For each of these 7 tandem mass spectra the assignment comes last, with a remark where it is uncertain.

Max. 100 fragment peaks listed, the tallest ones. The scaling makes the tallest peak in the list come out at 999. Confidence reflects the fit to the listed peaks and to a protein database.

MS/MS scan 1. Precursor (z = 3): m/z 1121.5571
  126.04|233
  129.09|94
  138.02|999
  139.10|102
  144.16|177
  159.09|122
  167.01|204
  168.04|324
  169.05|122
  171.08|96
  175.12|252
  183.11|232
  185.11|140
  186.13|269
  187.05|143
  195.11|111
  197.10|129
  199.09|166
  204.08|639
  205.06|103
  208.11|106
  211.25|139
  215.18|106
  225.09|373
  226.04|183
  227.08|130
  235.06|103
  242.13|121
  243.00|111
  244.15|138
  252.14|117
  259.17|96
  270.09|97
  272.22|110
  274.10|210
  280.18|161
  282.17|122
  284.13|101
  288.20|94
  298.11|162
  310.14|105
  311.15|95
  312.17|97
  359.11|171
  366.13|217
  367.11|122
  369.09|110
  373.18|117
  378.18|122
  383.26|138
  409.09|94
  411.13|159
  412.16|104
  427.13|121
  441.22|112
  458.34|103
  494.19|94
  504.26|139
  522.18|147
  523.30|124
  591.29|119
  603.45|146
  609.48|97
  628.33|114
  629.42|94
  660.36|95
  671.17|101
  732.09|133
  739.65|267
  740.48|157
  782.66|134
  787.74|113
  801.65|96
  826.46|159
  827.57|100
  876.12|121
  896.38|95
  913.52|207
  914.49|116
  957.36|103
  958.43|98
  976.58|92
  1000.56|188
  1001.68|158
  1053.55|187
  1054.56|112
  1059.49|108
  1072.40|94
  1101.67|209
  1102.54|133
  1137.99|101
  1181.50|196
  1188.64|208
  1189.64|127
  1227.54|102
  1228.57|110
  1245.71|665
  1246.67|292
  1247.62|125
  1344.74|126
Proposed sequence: unidentified

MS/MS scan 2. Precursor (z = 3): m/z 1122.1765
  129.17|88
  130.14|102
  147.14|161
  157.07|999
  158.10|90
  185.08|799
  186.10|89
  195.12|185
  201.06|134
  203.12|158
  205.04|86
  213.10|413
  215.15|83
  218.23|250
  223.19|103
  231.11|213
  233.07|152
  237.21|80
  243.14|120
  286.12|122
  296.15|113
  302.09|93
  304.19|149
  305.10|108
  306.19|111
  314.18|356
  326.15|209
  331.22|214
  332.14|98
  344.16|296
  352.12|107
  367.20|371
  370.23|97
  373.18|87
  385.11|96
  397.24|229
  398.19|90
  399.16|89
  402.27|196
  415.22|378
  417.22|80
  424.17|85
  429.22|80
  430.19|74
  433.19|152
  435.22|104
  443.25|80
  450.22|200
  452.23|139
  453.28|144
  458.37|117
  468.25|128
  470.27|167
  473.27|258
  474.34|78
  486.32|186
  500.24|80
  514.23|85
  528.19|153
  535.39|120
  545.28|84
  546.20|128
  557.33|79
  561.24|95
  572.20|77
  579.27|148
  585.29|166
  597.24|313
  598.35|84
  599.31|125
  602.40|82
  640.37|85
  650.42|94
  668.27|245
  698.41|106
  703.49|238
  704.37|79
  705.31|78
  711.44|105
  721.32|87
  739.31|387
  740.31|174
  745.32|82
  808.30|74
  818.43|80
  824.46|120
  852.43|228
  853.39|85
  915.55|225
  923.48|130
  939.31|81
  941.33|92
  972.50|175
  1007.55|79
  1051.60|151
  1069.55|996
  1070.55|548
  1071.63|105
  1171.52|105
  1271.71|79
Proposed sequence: ALETMAEQTTDVVHS(ph)PSTDTTPGPDTEAALAK
Confidence: 0.30
Lower-ranked matches: ALETMAEQTTDVVHSPSTDTT(ph)PGPDTEAALAK (0.25); ALETMAEQTTDVVHSPST(ph)DTTPGPDTEAALAK (0.15); ALETMAEQTTDVVHSPS(ph)TDTTPGPDTEAALAK (0.10)
Same sequence; the site is what is uncertain.
Peak identities (top candidate): 157.07 is a2, 1069.55 is y11, 185.08 is b2, 1070.55 is y11 13C, 415.22 is b4, 314.18 is b3, 473.27 is y5, 218.23 is y2, 703.49 is y7, 397.24 is b4-H2O, 915.55 is y9, 331.22 is y3, 402.27 is y4, 972.50 is y10, 585.29 is y6-NH3, 147.14 is y1, 546.20 is b5, 599.31 is b6-H2O, 535.39 is y11++, 458.37 is y9++, 296.15 is b3-H2O, 602.40 is y6, 939.31 is b17++ or y19-H3PO4++, 818.43 is y8, 1271.71 is y13, 704.37 is y7 13C, 474.34 is y5 13C

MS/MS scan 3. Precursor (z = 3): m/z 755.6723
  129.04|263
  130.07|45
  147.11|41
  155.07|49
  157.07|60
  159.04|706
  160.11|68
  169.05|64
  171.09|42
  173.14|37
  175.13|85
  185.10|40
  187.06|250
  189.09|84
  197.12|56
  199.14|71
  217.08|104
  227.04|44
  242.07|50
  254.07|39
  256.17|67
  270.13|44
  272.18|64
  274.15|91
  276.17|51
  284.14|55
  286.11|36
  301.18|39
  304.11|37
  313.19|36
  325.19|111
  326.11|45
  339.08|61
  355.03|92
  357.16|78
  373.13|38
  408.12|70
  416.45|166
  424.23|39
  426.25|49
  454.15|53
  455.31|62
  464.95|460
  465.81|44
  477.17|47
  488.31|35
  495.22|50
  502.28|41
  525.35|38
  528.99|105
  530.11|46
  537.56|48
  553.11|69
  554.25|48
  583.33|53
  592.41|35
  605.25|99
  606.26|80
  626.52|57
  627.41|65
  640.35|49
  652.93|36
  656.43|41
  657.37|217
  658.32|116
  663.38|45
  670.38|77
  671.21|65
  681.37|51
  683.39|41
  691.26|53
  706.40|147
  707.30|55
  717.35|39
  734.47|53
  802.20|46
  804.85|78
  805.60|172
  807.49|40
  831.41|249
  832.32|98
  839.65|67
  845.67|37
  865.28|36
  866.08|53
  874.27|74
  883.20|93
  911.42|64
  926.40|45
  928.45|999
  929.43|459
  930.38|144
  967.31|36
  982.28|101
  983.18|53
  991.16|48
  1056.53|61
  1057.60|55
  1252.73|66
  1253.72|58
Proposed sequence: SVSESS(ph)PGDSPVKPPEGSSGAAR
Confidence: 0.75
Lower-ranked matches: SVSES(ph)SPGDSPVKPPEGSSGAAR (0.15)
Same sequence; the site is what is uncertain.
Peak identities (top candidate): 928.45 is y10, 159.04 is a2, 464.95 is y10++, 929.43 is y10 13C, 187.06 is b2, 831.41 is y9, 657.37 is b6, 416.45 is y9++, 658.32 is b6 13C, 528.99 is y11++, 605.25 is y7 or b12++, 832.32 is y9 13C, 883.20 is y19-H3PO4++, 274.15 is b3, 175.13 is y1, 670.38 is y14++, 256.17 is b3-H2O, 1252.73 is y13, 911.42 is y10-NH3, 1056.53 is y11, 157.07 is y1-H2O, 1253.72 is y13 13C, 734.47 is y8

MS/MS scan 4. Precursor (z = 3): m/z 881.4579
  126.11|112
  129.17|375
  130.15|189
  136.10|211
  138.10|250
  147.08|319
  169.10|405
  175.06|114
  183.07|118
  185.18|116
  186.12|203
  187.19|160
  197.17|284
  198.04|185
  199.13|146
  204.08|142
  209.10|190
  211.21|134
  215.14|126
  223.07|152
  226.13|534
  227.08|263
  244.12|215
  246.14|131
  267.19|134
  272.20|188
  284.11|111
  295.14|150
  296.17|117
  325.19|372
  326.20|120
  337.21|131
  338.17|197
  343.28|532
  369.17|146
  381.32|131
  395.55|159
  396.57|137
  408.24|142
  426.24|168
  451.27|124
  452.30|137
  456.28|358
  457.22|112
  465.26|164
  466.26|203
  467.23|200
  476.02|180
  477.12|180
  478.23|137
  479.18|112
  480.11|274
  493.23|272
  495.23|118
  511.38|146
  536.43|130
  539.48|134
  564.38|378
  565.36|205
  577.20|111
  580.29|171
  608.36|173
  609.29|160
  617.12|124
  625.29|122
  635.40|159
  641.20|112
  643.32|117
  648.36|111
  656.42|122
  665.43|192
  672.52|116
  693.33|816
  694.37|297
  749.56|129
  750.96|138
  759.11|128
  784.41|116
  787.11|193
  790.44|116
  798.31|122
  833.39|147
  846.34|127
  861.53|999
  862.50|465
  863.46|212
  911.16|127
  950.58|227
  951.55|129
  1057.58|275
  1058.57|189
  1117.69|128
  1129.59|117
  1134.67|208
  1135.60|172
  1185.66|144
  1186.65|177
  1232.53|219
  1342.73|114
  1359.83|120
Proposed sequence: LLEHAEPAPVQPQPSS(ph)PQTVLPVK
Confidence: 0.90
Lower-ranked matches: LLEHAEPAPVQPQPS(ph)SPQTVLPVK (0.05)
Same sequence; the site is what is uncertain.
Calculated mass: 2641.3517 Da; Matched intensity: 37%
Peak identities (top candidate): 861.53 is b8, 693.33 is b6, 343.28 is y3, 862.50 is b8 13C, 564.38 is b5, 129.17 is y1-H2O, 325.19 is y3-H2O, 456.28 is y4, 147.08 is y1, 694.37 is b6 13C, 1057.58 is b10, 493.23 is b4, 950.58 is y9-H3PO4, 1232.53 is y11, 1134.67 is y11-H3PO4, 209.10 is b2-H2O, 1058.57 is b10 13C, 1185.66 is b11, 246.14 is y2, 951.55 is y9-H3PO4 13C, 656.42 is y6, 784.41 is y7, 790.44 is b7, 457.22 is y4 13C

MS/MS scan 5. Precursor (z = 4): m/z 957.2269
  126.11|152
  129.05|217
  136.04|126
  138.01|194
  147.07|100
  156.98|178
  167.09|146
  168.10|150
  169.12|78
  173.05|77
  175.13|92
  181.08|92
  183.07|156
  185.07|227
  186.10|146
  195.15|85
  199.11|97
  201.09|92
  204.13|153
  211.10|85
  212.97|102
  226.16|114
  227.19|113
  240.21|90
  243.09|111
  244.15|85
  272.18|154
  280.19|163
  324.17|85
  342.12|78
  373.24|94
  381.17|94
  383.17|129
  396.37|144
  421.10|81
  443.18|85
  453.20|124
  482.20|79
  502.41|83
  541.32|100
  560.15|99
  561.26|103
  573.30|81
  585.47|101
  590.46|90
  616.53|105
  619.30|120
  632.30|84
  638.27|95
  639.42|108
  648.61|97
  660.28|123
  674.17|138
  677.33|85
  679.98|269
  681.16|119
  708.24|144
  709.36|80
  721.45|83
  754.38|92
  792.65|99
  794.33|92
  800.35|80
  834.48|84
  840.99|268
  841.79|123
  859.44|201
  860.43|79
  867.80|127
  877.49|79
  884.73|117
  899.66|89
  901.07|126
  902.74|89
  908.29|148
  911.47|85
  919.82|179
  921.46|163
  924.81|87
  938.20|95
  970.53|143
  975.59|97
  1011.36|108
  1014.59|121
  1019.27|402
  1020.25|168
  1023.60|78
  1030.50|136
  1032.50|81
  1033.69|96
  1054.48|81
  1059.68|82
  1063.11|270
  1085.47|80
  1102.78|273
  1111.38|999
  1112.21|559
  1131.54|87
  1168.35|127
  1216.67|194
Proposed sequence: unassigned

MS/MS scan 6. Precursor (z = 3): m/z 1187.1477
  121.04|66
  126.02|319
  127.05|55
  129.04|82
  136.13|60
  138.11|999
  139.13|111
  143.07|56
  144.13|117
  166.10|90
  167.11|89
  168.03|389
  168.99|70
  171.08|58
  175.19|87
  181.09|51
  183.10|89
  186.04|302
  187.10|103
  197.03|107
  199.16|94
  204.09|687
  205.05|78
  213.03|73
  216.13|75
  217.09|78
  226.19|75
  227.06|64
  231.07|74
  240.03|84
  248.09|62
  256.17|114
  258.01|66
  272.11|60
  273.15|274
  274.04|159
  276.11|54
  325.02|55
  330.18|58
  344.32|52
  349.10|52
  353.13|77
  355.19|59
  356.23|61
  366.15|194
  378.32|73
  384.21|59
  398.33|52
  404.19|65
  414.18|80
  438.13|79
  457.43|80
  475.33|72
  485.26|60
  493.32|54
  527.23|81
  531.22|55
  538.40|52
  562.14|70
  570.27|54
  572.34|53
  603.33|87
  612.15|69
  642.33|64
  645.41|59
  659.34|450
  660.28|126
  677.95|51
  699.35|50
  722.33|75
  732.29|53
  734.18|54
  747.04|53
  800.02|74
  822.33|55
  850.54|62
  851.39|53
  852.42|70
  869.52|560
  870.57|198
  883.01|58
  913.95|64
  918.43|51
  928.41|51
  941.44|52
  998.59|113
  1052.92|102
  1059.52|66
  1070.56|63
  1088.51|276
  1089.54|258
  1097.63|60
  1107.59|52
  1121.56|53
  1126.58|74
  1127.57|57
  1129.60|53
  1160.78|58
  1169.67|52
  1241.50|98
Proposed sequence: no reliable match

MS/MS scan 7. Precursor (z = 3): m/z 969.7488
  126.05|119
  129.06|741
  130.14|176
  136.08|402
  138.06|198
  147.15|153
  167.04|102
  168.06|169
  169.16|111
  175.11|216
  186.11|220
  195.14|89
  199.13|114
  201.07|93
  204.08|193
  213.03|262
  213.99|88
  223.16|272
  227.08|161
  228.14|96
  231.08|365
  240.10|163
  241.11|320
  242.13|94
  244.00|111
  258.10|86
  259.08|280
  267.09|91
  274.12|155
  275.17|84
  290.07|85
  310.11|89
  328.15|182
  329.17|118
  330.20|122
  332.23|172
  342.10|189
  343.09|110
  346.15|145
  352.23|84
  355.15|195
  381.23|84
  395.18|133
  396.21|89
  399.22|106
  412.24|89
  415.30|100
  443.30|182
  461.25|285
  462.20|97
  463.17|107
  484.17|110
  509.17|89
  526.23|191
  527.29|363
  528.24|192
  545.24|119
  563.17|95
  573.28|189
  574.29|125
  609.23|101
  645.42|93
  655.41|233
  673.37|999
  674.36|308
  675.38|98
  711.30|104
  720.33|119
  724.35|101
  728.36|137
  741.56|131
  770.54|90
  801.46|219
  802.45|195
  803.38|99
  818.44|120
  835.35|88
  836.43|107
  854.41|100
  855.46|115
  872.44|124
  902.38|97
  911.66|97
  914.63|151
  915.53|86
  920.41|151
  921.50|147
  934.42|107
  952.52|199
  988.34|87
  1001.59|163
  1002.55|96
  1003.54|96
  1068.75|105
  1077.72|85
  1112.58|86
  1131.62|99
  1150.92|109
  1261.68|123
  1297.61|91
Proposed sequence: unknown

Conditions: In terms of species, the sample is from Mus musculus. The instrument used was Orbitrap Fusion Lumos. Expect fragment mass errors of up to 0.5 m/z.